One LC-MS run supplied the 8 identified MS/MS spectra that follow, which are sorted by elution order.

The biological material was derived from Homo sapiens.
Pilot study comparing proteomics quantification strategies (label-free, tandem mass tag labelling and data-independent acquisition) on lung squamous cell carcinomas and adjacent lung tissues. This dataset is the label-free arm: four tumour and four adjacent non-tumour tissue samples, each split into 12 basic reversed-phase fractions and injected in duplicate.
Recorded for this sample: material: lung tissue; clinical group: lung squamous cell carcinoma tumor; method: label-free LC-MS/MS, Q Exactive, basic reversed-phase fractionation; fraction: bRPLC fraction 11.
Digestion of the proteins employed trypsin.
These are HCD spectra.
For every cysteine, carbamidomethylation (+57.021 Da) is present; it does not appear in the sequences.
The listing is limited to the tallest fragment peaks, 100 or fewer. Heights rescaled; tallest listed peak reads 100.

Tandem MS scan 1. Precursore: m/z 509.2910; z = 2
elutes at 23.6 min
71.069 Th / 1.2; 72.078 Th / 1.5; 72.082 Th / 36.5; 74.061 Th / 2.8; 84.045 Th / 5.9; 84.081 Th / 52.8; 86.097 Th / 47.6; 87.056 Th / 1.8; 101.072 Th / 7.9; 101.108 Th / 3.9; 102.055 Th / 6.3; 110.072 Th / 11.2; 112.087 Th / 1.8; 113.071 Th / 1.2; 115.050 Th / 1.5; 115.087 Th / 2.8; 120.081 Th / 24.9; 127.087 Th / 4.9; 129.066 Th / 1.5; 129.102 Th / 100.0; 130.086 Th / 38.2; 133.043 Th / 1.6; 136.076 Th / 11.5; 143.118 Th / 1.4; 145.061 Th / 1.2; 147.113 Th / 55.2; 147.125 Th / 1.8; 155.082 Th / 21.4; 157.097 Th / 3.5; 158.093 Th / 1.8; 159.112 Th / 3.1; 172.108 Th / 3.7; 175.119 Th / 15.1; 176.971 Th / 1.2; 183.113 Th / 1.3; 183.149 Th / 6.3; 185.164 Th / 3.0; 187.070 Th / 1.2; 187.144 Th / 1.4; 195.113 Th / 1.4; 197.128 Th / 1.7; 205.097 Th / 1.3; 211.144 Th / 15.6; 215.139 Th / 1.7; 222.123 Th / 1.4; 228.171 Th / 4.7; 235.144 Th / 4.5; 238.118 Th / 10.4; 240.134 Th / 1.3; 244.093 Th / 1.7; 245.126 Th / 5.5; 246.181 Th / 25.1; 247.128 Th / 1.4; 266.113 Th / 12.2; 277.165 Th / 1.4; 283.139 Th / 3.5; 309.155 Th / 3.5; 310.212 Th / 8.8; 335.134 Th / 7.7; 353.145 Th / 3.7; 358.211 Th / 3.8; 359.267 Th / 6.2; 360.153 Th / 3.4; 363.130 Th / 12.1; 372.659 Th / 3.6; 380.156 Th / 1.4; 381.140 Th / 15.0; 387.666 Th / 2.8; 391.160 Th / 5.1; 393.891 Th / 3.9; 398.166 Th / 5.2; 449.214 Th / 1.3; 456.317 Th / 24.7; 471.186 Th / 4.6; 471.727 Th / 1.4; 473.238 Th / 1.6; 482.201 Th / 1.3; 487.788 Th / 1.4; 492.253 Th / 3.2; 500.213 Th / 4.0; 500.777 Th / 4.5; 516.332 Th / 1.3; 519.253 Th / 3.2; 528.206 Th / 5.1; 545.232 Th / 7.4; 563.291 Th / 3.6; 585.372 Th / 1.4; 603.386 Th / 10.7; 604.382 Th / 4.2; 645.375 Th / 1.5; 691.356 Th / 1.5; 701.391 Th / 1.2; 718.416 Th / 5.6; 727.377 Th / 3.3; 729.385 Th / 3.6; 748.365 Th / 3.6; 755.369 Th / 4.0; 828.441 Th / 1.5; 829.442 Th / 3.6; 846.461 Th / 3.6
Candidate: [Carbamyl]-KQDFPLVK - 99%
Matched intensity: 64%
Protein's organism: Homo sapiens
Stretches of unproven order: none
Marked peaks: imm. V = 72.082, imm. Q-NH3 = 84.045, imm. K-NH3 = 84.081, imm. L/I = 86.097, imm. Q = 101.072, imm. K = 101.108, imm. F = 120.081, y_1-H2O = 129.102, y_1-NH3 = 130.086, y_1 = 147.113, b_1 = 172.108, y_2-H2O = 228.171, y_2 = 246.181, b_2-NH3 = 283.139, internal PLV = 310.212, internal FPL = 358.211, y_3 = 359.267, internal DFP = 360.153, internal QDF = 391.160, b_3-NH3 = 398.166, y_4 = 456.317, internal DFPL = 473.238, prec-NH3²⁺ = 500.777, b_4-NH3 = 545.232, y_5 = 603.386, y_6-NH3 = 701.391, y_6 = 718.416, b_6-NH3 = 755.369, y_7-NH3 = 829.442

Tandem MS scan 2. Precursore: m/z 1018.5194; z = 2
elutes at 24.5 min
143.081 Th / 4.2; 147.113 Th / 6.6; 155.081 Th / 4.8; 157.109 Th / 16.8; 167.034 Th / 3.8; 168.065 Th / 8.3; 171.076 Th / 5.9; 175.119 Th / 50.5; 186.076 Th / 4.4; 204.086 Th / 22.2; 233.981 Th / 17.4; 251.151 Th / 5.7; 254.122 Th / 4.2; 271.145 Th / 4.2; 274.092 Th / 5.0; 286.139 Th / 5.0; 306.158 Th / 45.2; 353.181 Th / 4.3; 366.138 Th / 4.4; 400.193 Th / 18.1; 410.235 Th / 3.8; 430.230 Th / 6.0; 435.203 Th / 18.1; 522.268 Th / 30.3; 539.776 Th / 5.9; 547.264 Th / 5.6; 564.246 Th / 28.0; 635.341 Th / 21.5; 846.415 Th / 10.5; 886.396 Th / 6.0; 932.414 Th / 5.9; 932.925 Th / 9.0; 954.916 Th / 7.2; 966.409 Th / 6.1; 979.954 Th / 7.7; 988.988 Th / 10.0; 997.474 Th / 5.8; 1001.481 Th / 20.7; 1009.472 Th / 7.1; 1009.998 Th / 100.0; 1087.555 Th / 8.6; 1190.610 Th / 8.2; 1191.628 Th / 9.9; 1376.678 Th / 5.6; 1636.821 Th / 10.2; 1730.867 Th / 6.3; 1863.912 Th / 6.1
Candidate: RNEFLGELQKKEEEMR - 99%
Matched intensity: 55%
Stretches of unproven order: R1-E3, G6-E7, L8-Q9, K10-E12
Marked peaks: y_1-H2O = 157.109, y_1 = 175.119, b_2-NH3 = 254.122, y_2 = 306.158, b_3 = 400.193, y_3 = 435.203, b_4 = 547.264, y_4 = 564.246, b_7 = 846.415, prec-NH3²⁺ = 1009.998, b_9 = 1087.555, y_9 = 1190.610, y_11 = 1376.678, y_13 = 1636.821, b_14 = 1730.867

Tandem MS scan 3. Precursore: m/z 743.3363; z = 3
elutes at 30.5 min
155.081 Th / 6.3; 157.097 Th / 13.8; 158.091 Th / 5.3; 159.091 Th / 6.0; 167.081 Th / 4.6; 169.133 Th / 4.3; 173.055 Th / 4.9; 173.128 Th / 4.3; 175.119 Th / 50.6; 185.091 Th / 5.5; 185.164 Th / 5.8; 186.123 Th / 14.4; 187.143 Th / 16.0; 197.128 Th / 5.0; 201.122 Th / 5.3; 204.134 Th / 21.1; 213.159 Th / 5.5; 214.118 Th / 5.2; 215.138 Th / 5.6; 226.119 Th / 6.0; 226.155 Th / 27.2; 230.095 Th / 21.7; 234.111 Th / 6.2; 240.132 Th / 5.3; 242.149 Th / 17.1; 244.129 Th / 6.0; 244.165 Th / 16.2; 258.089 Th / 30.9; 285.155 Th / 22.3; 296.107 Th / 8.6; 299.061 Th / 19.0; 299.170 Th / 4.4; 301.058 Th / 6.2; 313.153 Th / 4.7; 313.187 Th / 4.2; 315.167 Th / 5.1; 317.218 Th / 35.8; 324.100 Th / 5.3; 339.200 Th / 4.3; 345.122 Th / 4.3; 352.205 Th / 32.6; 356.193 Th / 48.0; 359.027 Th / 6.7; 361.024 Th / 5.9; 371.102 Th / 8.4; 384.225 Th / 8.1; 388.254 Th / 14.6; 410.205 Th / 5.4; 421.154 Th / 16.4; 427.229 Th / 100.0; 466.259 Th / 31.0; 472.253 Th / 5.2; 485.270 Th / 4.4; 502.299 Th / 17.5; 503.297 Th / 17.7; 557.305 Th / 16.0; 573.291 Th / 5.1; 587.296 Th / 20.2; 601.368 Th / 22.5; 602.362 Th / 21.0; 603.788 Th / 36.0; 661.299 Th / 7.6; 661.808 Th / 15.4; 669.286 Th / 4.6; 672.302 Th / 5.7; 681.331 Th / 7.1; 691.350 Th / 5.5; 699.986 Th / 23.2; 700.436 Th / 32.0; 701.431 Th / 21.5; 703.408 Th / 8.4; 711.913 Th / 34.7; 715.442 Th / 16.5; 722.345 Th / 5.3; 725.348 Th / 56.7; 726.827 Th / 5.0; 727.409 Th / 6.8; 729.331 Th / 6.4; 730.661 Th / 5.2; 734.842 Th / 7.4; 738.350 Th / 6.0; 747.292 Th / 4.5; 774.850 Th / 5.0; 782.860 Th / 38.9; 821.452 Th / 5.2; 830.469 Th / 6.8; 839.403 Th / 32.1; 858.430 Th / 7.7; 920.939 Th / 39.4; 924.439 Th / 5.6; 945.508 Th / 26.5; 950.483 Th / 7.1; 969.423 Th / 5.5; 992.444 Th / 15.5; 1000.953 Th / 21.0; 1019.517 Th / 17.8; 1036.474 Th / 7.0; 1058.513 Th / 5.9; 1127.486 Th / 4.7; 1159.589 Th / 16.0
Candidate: [Carbamyl]-SPCYIDKDCDLDIVCRR - 99%
Matched intensity: 29%
Protein's organism: Homo sapiens
Stretches of unproven order: C9-D10, L11-D12, I13-R16
Marked peaks: y_1-NH3 = 158.091, y_1 = 175.119, y_5²⁺ = 352.205, internal PCY = 421.154, y_7²⁺ = 466.259, y_4-NH3 = 573.291, y_9²⁺ = 603.788, y_10²⁺ = 661.299, y_16³⁺ = 699.986, y_5 = 703.408, y_11²⁺ = 725.348, y_12²⁺ = 782.860, y_13²⁺ = 839.403, y_14²⁺ = 920.939, y_15-NH3²⁺ = 992.444, y_15²⁺ = 1000.953

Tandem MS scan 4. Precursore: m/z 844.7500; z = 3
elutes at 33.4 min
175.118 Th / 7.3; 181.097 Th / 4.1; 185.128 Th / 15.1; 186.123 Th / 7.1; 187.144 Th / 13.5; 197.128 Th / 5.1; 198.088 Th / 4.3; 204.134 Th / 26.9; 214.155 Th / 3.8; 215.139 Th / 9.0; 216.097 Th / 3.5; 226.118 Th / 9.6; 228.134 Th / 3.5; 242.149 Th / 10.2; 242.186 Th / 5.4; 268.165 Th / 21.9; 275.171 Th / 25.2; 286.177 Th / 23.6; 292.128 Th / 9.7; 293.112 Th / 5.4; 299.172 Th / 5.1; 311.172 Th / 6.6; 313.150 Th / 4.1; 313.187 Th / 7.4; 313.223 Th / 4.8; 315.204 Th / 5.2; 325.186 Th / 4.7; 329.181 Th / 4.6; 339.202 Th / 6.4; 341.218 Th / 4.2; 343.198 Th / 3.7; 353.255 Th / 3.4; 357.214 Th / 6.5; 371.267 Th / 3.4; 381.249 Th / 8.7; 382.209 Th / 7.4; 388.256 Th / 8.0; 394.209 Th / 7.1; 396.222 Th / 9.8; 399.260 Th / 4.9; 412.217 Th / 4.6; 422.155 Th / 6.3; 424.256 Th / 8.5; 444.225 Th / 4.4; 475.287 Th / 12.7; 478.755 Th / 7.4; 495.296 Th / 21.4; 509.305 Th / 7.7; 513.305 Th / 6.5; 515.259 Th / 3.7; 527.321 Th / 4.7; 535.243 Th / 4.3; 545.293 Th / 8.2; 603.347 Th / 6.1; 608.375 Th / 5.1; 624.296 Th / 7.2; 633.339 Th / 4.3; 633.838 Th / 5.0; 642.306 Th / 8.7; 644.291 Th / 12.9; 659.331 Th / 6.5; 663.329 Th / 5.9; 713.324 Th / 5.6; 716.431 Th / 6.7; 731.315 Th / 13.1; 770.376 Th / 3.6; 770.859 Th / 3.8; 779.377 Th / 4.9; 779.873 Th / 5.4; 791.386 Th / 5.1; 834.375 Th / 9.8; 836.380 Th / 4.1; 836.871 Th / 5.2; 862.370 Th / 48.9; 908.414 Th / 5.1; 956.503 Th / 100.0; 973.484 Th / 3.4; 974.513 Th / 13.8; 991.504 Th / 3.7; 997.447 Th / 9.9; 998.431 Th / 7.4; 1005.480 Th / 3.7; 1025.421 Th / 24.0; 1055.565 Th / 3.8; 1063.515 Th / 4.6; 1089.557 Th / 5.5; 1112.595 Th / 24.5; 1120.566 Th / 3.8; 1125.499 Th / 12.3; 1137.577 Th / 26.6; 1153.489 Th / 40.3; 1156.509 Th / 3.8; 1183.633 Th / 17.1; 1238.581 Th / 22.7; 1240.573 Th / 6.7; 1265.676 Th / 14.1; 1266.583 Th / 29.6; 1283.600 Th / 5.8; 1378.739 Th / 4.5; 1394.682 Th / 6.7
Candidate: SRAEAESMYQIKYEELQSLAGK selected as M+1 - 90%
Matched intensity: 60%
Protein's organism: Homo sapiens
Stretches of unproven order: S1-E4, S7-M8, G21-K22
Marked peaks: internal LA = 185.128, y_2-H2O = 186.123, internal QS-H2O = 198.088, y_2 = 204.134, internal QI-CO = 214.155, internal QS = 216.097, internal QI = 242.149, internal IK = 242.186, y_3 = 275.171, internal YQ = 292.128, internal YE = 293.112, internal LQS-H2O = 311.172, internal LQS = 329.181, y_4 = 388.256, internal YEE = 422.155, b_4 = 444.225, y_5 = 475.287, y_9-H2O²⁺ = 478.755, b_5 = 515.259, internal YEEL = 535.243, y_6 = 603.347, y_11²⁺ = 633.339, y_11²⁺ M+1 = 633.838, b_6 = 644.291, b_7-H2O = 713.324, y_7 = 716.431, b_13-H2O²⁺ = 770.376, b_13-NH3²⁺ = 770.859, b_13²⁺ = 779.377, b_13²⁺ M+1 = 779.873, a_8 = 834.375, b_8 = 862.370, b_15²⁺ = 908.414, y_9-H2O = 956.503, y_9 = 974.513, a_9 = 997.447, b_9 = 1025.421, y_10-NH3 = 1120.566, a_10 = 1125.499, y_10 = 1137.577, b_10 = 1153.489, a_11 = 1238.581, y_11 = 1265.676, b_11 = 1266.583, y_12 = 1378.739, b_12 = 1394.682

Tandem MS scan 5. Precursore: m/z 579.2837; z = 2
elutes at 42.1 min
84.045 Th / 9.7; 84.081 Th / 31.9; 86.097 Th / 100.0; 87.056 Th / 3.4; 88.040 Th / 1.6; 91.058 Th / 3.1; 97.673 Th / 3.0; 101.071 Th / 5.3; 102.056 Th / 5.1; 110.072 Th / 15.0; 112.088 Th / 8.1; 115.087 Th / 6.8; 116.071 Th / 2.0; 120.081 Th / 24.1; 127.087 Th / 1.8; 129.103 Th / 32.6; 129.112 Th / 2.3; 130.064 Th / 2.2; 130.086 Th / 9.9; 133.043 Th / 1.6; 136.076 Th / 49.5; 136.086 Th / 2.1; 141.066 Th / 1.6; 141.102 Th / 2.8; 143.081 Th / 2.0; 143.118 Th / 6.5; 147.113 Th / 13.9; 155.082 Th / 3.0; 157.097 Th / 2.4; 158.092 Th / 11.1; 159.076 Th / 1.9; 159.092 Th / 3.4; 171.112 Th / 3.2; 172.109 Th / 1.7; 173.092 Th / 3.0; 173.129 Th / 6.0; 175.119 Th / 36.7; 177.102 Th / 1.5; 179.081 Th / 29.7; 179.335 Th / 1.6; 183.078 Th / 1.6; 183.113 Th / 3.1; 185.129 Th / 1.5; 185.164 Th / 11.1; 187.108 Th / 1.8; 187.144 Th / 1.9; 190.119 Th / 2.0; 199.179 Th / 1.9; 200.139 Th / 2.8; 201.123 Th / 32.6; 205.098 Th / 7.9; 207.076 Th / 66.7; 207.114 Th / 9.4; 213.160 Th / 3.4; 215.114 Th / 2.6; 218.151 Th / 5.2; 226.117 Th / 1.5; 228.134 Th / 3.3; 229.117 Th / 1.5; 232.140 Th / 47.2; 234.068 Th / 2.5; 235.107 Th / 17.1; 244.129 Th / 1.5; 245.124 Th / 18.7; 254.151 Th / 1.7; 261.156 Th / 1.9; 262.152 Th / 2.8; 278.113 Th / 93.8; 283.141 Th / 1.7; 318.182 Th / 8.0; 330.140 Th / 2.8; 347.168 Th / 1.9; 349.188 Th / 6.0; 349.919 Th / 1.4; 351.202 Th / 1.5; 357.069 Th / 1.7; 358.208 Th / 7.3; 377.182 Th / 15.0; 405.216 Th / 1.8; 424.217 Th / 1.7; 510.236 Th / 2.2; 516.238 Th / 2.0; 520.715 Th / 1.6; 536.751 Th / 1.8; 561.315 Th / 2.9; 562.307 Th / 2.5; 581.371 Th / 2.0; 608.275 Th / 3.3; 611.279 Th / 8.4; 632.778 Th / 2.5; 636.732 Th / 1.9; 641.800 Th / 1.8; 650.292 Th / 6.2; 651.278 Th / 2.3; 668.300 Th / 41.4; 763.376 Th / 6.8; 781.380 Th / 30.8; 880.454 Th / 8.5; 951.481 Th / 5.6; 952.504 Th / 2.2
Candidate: [Carbamyl]-YAVIGTYDGR - 99%
Matched intensity: 62%
Protein's organism: Homo sapiens
Stretches of unproven order: T6-Y7
Marked peaks: imm. L/I = 86.097, imm. D = 88.040, imm. R-NH3 = 112.088, imm. R = 129.112, imm. Y = 136.076, internal GT-H2O = 141.066, internal AV-CO = 143.118, y_1-NH3 = 158.092, internal GT = 159.076, internal AV = 171.112, y_1 = 175.119, a_1 = 179.081, internal VI-CO = 185.164, b_1 = 207.076, internal VI = 213.160, y_2-NH3 = 215.114, y_2 = 232.140, b_2 = 278.113, y_3-NH3 = 330.140, y_3 = 347.168, a_3 = 349.188, b_3 = 377.182, y_5 = 611.279, y_6-H2O = 650.292, y_6-NH3 = 651.278, y_6 = 668.300, y_7-H2O = 763.376, y_7 = 781.380, y_8 = 880.454, y_9 = 951.481

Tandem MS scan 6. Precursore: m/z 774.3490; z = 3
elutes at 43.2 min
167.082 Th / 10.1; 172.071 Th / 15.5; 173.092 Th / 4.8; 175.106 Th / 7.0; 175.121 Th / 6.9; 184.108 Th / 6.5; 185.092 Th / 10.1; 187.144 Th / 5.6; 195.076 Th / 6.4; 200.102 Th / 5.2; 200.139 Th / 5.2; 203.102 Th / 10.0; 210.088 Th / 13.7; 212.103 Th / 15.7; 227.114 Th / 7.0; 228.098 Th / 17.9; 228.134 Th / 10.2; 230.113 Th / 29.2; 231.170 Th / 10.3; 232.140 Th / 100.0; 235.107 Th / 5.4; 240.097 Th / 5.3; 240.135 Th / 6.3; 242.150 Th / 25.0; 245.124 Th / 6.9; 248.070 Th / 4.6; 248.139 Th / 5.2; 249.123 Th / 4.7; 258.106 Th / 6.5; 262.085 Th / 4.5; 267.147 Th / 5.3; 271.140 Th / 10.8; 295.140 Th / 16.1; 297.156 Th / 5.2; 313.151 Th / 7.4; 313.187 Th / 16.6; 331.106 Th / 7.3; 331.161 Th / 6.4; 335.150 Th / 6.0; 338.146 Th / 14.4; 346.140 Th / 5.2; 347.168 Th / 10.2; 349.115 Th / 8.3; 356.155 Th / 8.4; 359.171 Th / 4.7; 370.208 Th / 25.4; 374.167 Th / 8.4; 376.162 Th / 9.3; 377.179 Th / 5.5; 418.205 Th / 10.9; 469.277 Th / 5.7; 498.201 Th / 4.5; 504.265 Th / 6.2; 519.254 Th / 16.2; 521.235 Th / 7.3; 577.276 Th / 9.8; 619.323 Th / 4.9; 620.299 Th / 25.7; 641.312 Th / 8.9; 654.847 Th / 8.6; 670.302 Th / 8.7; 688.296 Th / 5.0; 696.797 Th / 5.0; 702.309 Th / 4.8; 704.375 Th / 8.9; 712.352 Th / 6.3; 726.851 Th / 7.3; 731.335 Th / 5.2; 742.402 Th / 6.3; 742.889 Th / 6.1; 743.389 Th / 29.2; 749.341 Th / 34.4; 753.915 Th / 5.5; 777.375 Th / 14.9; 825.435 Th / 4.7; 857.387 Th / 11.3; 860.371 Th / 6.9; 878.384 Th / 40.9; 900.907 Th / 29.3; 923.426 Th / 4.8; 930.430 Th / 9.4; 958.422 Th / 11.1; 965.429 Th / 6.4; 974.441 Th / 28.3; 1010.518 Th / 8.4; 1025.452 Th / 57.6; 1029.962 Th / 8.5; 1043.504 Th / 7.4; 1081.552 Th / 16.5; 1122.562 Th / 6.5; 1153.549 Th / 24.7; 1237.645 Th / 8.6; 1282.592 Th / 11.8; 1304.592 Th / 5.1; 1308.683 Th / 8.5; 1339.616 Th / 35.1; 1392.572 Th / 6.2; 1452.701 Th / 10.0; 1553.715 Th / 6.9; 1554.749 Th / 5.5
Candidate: [Carbamyl]-TTQFSCTLGEKFEETTADGR - 99%
Matched intensity: 57%
Protein's organism: Homo sapiens
Stretches of unproven order: T1-Q3
Marked peaks: internal TA = 173.092, internal TT-CO = 175.106, y_1 = 175.121, internal TT-H2O = 185.092, internal TT = 203.102, internal TQ-H2O = 212.103, b_2-H2O = 228.098, internal TQ = 230.113, y_2 = 232.140, internal FS = 235.107, internal SC = 248.070, internal CT = 262.085, internal SCT-H2O = 331.106, y_3 = 347.168, internal SCT = 349.115, b_3-H2O = 356.155, internal TQF-H2O = 359.171, b_3 = 374.167, internal TQF = 377.179, y_4 = 418.205, y_5 = 519.254, b_4 = 521.235, y_10²⁺ = 577.276, y_6 = 620.299, y_12²⁺ = 670.302, y_13²⁺ = 726.851, y_7-H2O = 731.335, y_7 = 749.341, y_14²⁺ = 777.375, y_15²⁺ = 857.387, y_8-H2O = 860.371, y_8 = 878.384, y_16²⁺ = 900.907, y_17-H2O²⁺ = 965.429, y_17²⁺ = 974.441, y_9 = 1025.452, y_18-NH3²⁺ = 1029.962, y_10 = 1153.549, y_11 = 1282.592, y_12 = 1339.616, y_13 = 1452.701

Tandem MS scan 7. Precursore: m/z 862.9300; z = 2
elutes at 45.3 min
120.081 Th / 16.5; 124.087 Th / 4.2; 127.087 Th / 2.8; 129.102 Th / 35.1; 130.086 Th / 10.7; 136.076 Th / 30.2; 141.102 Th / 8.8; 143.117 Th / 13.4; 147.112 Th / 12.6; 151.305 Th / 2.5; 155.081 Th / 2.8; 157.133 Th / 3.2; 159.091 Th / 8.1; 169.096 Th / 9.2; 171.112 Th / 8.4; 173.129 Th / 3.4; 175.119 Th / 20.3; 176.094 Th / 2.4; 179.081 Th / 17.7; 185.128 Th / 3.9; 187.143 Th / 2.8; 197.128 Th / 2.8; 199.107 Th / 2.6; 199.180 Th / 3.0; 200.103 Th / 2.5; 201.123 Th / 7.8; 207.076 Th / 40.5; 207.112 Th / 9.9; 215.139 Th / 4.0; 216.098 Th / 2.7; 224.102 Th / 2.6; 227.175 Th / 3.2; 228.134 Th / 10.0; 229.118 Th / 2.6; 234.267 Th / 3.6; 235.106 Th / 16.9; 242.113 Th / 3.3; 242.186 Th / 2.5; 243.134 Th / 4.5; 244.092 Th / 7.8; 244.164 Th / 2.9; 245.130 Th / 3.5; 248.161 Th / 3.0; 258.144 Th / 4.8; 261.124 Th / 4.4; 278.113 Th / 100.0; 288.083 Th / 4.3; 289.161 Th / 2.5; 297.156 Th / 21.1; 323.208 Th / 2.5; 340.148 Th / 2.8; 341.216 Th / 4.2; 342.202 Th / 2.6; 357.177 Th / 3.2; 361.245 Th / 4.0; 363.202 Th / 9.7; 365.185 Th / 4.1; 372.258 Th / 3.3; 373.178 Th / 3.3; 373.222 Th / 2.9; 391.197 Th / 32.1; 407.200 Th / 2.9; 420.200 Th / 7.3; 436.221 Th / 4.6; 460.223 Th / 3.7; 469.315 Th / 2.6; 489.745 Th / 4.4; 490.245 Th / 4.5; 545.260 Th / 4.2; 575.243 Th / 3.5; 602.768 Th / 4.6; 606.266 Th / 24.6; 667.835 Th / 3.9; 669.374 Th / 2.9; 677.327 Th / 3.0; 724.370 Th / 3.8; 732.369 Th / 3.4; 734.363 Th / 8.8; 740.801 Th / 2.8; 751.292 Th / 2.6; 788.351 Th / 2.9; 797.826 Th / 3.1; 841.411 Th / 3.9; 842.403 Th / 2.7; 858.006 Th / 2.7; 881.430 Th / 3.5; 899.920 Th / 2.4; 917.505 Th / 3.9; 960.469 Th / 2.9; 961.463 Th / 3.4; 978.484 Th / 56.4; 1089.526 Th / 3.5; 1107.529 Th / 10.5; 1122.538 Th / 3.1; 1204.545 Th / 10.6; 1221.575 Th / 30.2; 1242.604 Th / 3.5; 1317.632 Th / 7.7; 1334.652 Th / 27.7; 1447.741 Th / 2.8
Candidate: [Carbamyl]-YAILNEPFKGEMNR - 90%
Matched intensity: 63%
Protein's organism: Homo sapiens
Stretches of unproven order: G10-E11
Marked peaks: imm. F = 120.081, imm. Y = 136.076, internal AI-CO = 157.133, y_1 = 175.119, a_1 = 179.081, internal AI = 185.128, internal IL-CO = 199.180, b_1 = 207.076, internal NE-CO = 216.098, internal IL = 227.175, internal LN = 228.134, internal NE = 244.092, internal PF = 245.130, b_2 = 278.113, y_2 = 289.161, internal ILN = 341.216, internal LNE = 357.177, a_3 = 363.202, internal PFK = 373.222, b_3 = 391.197, y_3 = 420.200, y_8²⁺ = 489.745, y_8²⁺ M+1 = 490.245, y_9-H2O²⁺ = 545.260, y_10-NH3²⁺ = 602.768, y_5 = 606.266, y_11²⁺ = 667.835, y_12²⁺ = 724.370, y_6 = 734.363, y_7 = 881.430, y_8-H2O = 960.469, y_8-NH3 = 961.463, y_8 = 978.484, y_9-H2O = 1089.526, y_9 = 1107.529, y_10-NH3 = 1204.545, y_10 = 1221.575, y_11-NH3 = 1317.632, y_11 = 1334.652, y_12 = 1447.741

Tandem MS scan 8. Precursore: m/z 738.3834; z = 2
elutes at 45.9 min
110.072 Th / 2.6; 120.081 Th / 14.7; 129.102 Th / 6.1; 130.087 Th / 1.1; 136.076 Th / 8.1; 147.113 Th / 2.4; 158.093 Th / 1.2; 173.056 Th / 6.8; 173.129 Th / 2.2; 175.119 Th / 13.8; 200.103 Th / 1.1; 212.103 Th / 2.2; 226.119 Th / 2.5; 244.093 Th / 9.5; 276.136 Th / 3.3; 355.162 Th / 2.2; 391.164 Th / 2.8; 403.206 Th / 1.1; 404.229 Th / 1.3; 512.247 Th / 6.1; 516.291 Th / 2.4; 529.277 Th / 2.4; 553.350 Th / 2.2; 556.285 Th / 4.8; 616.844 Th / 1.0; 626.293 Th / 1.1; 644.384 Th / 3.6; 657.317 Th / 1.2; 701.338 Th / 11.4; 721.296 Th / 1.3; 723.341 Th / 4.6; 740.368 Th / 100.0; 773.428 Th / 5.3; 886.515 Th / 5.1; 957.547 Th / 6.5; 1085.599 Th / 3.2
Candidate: [Carbamyl]-EAFQALEKLNNR - 99%
Matched intensity: 31%
Protein's organism: Homo sapiens
Stretches of unproven order: none
Marked peaks: imm. F = 120.081, y_1-NH3 = 158.093, b_1 = 173.056, y_1 = 175.119, b_2 = 244.093, b_3 = 391.164, y_3 = 403.206, y_4 = 516.291, y_10²⁺ = 616.844, y_5 = 644.384, y_6 = 773.428, y_7 = 886.515, y_8 = 957.547, y_9 = 1085.599